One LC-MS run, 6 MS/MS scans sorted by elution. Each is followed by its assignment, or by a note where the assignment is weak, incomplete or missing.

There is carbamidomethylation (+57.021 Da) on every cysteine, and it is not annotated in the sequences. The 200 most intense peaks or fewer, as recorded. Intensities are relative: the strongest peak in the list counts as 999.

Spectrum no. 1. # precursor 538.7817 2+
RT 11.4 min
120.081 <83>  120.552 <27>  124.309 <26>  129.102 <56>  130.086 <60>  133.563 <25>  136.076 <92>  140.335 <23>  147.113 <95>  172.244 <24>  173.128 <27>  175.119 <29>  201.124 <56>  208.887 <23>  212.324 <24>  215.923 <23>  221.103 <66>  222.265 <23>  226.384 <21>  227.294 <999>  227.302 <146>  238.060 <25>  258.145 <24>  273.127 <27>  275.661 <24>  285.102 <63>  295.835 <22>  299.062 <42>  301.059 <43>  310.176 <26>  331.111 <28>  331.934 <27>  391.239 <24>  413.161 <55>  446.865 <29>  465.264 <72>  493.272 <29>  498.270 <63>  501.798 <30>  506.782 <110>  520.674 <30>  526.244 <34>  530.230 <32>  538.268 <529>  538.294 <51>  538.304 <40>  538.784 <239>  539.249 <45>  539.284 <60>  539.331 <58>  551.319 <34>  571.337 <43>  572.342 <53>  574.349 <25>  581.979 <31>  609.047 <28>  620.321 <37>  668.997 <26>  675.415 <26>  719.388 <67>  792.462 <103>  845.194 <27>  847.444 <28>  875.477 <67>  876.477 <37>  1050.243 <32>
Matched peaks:
ion	m/z
y1-H2O+	129.102
y1-NH3+	130.086
Imm-Y	136.076
y1+	147.113
b2-CH4SO+	221.103
b2+	285.102
y2+	310.176
b3+	413.161
y8++	465.264
prec-CH4SO++	506.782
b4+	526.244
prec++	538.784
prec++ isotope	539.284
y5+	551.319
y7+	792.462
Candidate sequences: {"M(ox)HQLVAAYK": 0.99}
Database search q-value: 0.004 | Protein's organism: Homo sapiens

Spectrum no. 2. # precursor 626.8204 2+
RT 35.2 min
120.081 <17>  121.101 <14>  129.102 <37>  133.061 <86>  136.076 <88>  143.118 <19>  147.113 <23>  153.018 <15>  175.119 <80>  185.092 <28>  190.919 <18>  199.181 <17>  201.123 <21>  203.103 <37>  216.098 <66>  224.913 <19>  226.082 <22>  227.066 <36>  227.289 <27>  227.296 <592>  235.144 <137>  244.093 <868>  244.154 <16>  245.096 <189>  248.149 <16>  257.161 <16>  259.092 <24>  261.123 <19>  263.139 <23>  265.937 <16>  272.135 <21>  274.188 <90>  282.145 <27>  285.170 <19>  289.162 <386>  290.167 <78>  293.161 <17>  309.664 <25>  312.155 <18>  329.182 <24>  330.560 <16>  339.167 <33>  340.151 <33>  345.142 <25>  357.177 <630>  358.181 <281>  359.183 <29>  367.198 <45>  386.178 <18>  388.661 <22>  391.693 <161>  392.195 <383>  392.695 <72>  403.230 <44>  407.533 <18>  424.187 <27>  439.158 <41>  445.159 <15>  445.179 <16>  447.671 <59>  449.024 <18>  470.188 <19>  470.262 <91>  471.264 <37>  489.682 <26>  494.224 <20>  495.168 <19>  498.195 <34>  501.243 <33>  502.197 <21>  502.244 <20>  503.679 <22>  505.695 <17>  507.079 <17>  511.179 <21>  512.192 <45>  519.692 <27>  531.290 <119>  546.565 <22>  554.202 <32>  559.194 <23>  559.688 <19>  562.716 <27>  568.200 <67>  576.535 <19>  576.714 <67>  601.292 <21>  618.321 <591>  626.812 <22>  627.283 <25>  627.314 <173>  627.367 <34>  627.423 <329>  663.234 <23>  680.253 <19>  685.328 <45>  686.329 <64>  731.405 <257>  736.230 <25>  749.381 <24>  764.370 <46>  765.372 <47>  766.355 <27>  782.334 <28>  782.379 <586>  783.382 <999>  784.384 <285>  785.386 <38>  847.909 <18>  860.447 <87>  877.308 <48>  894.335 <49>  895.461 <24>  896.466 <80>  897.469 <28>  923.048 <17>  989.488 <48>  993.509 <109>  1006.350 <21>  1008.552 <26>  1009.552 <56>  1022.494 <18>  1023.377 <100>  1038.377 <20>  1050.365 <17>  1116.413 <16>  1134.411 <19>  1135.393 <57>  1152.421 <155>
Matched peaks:
ion	m/z
y1-H2O+	129.102
Imm-Y	136.076
y1+	147.113
a2+	216.098
b2-H2O+	226.082
b2-NH3+	227.066
b2+	244.093
b2+ isotope	245.096
a3+	329.182
b3-H2O+	339.167
b3-NH3+	340.151
b3+	357.177
b3+ isotope	358.181
b3+ 2nd isotope	359.183
y6++	392.195
y6++ isotope	392.695
b4+	470.262
b4+ isotope	471.264
y6-H2O+	765.372
y6-NH3+	766.355
y6+	783.382
y6+ isotope	784.384
y6+ 2nd isotope	785.386
y7+	896.466
y7+ isotope	897.469
y8+	1009.552
Candidate sequences: {"ENIIEMYRGK": 0.25}

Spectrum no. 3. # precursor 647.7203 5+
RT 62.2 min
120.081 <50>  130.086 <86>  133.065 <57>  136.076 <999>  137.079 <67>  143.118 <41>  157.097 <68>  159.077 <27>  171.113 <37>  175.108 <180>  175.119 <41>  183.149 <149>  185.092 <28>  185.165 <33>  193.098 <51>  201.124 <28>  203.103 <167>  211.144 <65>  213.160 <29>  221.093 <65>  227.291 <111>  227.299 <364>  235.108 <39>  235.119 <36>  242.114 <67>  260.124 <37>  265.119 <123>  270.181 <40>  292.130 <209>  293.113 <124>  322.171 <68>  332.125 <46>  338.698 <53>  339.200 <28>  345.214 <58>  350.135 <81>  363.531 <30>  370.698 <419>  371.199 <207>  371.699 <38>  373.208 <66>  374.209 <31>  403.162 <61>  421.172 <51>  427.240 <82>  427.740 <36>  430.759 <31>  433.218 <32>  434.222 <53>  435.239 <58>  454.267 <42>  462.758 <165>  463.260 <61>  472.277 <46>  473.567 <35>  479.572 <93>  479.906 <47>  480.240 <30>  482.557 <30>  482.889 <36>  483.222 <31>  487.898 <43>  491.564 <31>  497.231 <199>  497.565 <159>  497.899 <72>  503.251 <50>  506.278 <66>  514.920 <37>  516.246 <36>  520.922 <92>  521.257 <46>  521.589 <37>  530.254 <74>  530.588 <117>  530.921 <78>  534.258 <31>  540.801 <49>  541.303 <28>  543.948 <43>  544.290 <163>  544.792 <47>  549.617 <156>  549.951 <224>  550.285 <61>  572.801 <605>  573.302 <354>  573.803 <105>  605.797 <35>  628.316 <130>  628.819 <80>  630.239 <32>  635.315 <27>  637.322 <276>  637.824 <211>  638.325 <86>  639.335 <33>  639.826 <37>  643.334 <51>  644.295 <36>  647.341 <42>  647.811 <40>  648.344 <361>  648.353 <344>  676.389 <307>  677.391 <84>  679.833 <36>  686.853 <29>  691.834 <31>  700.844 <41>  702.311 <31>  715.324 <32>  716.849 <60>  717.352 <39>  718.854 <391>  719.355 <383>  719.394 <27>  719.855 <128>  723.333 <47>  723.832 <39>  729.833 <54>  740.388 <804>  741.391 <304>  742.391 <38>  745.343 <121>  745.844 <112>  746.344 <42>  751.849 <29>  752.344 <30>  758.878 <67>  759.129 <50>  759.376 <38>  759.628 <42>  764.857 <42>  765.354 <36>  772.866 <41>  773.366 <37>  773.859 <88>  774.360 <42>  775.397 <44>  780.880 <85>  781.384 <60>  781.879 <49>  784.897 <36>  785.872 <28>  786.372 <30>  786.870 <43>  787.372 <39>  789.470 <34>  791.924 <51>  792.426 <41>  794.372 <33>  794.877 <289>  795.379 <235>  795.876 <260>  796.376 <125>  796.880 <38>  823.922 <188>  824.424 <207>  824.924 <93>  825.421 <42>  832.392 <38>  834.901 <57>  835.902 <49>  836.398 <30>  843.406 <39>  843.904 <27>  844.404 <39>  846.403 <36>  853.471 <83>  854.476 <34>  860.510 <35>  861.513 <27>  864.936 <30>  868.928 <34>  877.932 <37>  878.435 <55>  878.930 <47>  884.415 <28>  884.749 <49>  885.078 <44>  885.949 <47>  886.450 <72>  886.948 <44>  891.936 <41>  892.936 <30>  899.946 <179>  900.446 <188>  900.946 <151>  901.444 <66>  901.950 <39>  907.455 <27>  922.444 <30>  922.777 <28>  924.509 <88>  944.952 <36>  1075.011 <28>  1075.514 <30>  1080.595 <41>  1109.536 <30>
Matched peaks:
ion	m/z
Imm-Y	136.076
Imm-Y isotope	137.079
internal GI-CO	143.118
internal GV	157.097
internal TG	159.077
internal GI	171.113
a2+	175.108
y1+	175.119
internal PI-CO	183.149
b2-H2O+	185.092
internal IV-CO	185.165
internal GY-CO	193.098
internal VT	201.124
b2+	203.103
internal PI	211.144
internal IV	213.160
internal GY	221.093
internal YA	235.108
internal PH	235.119
b3-H2O+	242.114
b3+	260.124
internal YE-CO	265.119
internal GIV	270.181
internal GYA	292.130
internal YE	293.113
y5++	322.171
internal YEG-H2O	332.125
y6-CH4SO++	338.698
y6-CH4SO++ isotope	339.200
a4+	345.214
internal YEG	350.135
y6++	370.698
y6++ isotope	371.199
y6++ 2nd isotope	371.699
b4+	373.208
internal PIY	374.209
internal EGYA	421.172
y7++	427.240
y7++ isotope	427.740
y8-CH4SO++	430.759
y3+	435.239
b5-H2O+	454.267
y8++	462.758
y8++ isotope	463.260
b5+	472.277
y12+++	479.572
y12+++ isotope	479.906
y12+++ 2nd isotope	480.240
internal PIYE	503.251
y4+	506.278
y10-CH4SO++	540.801
y10-CH4SO++ isotope	541.303
y9++	544.290
y9++ isotope	544.792
y14+++	549.617
y14+++ isotope	549.951
y14+++ 2nd isotope	550.285
y10++	572.801
y10++ isotope	573.302
y10++ 2nd isotope	573.803
y11-H2O++	628.316
y11-H2O++ isotope	628.819
y11++	637.322
y11++ isotope	637.824
y11++ 2nd isotope	638.325
y5+	643.334
y6-CH4SO+	676.389
y6-CH4SO+ isotope	677.391
y12-CH4SO++	686.853
y12++	718.854
y12++ isotope	719.355
y12++ 2nd isotope	719.855
internal PIYEGY	723.333
y6+	740.388
y6+ isotope	741.391
y6+ 2nd isotope	742.391
b15++	745.343
b15++ isotope	745.844
b15++ 2nd isotope	746.344
y13++	775.397
b16-H2O++	785.872
b16-NH3++	786.372
b16-NH3++ isotope	786.870
b16-NH3++ 2nd isotope	787.372
y7-CH4SO+	789.470
y14-CH4SO++	791.924
y14-CH4SO++ isotope	792.426
b16++	794.877
b16++ isotope	795.379
b16++ 2nd isotope	795.876
b16++ 3rd isotope	796.376
y14++	823.922
y14++ isotope	824.424
y14++ 2nd isotope	824.924
y14++ 3rd isotope	825.421
b17-NH3++	834.901
b17++	843.406
b17++ isotope	843.904
b17++ 2nd isotope	844.404
y7+	853.471
y7+ isotope	854.476
y8-CH4SO+	860.510
y8-CH4SO+ isotope	861.513
y15-NH3++	864.936
b18++	899.946
b18++ isotope	900.446
b18++ 2nd isotope	900.946
b18++ 3rd isotope	901.444
y8+	924.509
y10-CH4SO+	1080.595
Candidate sequences: {"TTGIVLDSGDGVTHNVPIYEGYALPHAIM(ox)R with a sodium ion in place of a proton (+21.982 Da) (unlocalised)": 0.90}

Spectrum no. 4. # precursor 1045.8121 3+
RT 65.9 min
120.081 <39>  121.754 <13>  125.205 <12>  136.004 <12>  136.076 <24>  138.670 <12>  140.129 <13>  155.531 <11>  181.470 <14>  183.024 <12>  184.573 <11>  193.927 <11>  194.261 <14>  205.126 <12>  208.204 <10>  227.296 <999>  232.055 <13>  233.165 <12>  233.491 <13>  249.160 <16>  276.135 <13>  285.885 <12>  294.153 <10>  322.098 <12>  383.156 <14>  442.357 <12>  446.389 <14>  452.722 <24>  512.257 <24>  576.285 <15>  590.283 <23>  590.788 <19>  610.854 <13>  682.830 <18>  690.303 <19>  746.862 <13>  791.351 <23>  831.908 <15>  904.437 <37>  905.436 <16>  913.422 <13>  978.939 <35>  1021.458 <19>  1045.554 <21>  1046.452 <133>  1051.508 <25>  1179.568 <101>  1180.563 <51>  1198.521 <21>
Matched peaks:
ion	m/z
Imm-F	120.081
Imm-Y	136.076
y3+	383.156
b7++	452.722
b9++	590.283
b9++ isotope	590.788
b5+	690.303
b12-H2O++	746.862
b6+	791.351
b14-H2O++	831.908
b7+	904.437
b7+ isotope	905.436
y9+	1021.458
b8+	1051.508
b9+	1179.568
b9+ isotope	1180.563
Candidate sequences: {"FRCPETLFQPSFIGM(ox)ESAGIHETTYNS": 0.75, "FRCPETLFQP(ox)SFIGMESAGIHETTYNS": 0.15}
Too few site-determining ions to place the modification firmly.

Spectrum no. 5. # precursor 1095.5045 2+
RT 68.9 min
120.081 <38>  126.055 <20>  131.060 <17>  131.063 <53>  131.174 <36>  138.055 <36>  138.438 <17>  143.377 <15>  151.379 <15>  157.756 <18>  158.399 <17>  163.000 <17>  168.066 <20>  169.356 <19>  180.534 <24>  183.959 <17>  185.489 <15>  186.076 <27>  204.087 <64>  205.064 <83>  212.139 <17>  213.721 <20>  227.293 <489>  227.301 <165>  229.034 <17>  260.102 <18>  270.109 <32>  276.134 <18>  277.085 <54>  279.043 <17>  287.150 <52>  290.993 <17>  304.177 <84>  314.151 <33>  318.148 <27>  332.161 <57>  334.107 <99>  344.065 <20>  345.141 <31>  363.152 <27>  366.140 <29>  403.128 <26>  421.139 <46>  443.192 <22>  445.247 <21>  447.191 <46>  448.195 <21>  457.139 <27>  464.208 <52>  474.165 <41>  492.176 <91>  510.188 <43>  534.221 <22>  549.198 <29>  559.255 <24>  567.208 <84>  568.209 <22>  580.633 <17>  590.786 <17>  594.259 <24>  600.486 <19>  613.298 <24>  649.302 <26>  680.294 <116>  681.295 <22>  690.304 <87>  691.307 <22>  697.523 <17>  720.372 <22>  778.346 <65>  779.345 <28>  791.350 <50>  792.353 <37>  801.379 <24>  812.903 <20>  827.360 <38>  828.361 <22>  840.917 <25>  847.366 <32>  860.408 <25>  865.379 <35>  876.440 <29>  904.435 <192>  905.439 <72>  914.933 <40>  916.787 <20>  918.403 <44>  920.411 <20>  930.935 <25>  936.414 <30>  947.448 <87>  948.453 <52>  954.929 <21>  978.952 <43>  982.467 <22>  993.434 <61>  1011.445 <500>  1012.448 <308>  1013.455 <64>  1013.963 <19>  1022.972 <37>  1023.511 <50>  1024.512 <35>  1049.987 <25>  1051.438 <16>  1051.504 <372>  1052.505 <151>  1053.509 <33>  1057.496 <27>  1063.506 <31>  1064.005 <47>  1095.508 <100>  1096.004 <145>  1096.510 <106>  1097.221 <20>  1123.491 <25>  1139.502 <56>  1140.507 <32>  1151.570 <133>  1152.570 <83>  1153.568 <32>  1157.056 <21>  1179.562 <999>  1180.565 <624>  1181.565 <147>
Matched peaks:
ion	m/z
Imm-F	120.081
internal GM(ox)	205.064
internal FQ	276.134
internal M(ox)E	277.085
b2-NH3+	287.150
b2+	304.177
internal PSF-H2O	314.151
internal IGM(ox)	318.148
internal PSF	332.161
internal GM(ox)E	334.107
y4-H2O+	345.141
y4+	363.152
internal GM(ox)ES	421.139
internal PSFI	445.247
internal IGM(ox)E	447.191
internal IGM(ox)E isotope	448.195
b3+	464.208
y5-H2O+	492.176
y5+	510.188
y6-H2O+	549.198
y6+	567.208
y6+ isotope	568.209
internal PSFIGM(ox)	649.302
y7+	680.294
y7+ isotope	681.295
b5+	690.304
b5+ isotope	691.307
b6+	791.350
b6+ isotope	792.353
y8+	827.360
y8+ isotope	828.361
b14++	840.917
a7+	876.440
b7+	904.435
b7+ isotope	905.439
y10-CH4SO+	947.448
y10-CH4SO+ isotope	948.453
b16++	978.952
y10-H2O+	993.434
y10+	1011.445
y10+ isotope	1012.448
y10+ 2nd isotope	1013.455
a8+	1023.511
a8+ isotope	1024.512
b8+	1051.504
b8+ isotope	1052.505
b8+ 2nd isotope	1053.509
prec-CH4SO++	1063.506
prec-CH4SO++ isotope	1064.005
prec++	1095.508
prec++ isotope	1096.004
prec++ 2nd isotope	1096.510
y11+	1139.502
y11+ isotope	1140.507
a9+	1151.570
a9+ isotope	1152.570
a9+ 2nd isotope	1153.568
b9+	1179.562
b9+ isotope	1180.565
b9+ 2nd isotope	1181.565
Candidate sequences: {"FRCPETLFQPSFIGM(ox)ESAG": 0.99}
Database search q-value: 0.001

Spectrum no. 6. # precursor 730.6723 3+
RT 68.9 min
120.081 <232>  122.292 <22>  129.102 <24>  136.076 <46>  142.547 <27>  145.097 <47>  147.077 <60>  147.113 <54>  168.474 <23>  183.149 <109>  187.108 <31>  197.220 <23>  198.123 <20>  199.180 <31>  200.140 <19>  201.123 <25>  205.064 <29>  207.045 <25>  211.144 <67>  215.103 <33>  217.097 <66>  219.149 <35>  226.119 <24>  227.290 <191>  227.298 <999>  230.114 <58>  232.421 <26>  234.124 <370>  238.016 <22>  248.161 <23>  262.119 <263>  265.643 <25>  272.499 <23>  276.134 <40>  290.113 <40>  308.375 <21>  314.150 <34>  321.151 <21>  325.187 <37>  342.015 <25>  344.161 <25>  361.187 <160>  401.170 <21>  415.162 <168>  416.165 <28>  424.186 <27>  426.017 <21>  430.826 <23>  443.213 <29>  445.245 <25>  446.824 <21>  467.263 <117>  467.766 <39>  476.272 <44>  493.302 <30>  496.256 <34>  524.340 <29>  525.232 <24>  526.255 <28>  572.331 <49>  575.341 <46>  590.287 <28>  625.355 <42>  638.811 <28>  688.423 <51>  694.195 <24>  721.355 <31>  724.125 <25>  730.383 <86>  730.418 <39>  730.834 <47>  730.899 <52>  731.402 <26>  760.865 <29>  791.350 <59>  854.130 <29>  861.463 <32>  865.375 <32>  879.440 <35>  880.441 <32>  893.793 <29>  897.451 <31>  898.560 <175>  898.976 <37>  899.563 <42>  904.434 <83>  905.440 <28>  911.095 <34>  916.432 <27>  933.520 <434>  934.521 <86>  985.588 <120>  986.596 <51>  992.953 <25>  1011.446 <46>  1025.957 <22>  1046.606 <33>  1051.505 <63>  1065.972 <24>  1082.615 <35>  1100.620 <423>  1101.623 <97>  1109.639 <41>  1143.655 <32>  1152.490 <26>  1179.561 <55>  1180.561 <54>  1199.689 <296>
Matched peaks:
ion	m/z
Imm-F	120.081
y2+	147.077
b8++	526.255
b9++	590.287
b10++	638.811
b6+	791.350
b7+	904.434
b7+ isotope	905.440
y10+	1011.446
b8+	1051.505
b9+	1179.561
b9+ isotope	1180.561
Candidate sequences: {"FRCPETLFQPSFIGM(ox)ESAG": 0.75}

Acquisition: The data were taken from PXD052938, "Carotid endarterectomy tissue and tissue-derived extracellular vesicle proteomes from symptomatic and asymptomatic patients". The specimen is from Homo sapiens. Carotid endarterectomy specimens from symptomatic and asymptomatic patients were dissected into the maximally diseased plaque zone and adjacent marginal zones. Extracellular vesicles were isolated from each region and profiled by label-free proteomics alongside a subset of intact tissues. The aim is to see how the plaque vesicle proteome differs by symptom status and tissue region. The sample was digested using trypsin. Instrument: Orbitrap Exploris 480 (fragmentation by HCD).